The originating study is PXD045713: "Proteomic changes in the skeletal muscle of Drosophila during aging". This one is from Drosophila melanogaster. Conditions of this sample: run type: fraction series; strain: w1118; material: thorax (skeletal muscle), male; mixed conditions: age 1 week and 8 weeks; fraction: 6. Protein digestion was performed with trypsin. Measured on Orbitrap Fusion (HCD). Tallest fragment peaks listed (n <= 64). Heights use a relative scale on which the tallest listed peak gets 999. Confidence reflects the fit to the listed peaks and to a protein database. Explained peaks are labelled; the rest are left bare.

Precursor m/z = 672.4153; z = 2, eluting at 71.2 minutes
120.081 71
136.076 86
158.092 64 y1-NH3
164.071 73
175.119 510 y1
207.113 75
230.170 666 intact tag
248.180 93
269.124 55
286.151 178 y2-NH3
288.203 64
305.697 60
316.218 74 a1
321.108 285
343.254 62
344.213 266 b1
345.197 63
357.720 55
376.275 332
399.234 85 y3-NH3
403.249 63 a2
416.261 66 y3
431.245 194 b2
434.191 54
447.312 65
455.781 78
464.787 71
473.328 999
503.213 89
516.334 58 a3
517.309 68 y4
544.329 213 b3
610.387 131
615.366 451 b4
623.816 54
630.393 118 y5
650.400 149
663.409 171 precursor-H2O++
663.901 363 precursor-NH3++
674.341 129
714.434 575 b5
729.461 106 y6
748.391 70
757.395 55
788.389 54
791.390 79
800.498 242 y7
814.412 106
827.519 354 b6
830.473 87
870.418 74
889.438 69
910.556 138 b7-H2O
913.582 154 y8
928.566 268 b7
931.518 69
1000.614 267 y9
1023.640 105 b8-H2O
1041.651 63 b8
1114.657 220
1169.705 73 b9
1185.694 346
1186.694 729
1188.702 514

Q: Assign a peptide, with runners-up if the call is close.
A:
1. [+229.1629]-NSLAVLTLQR | firm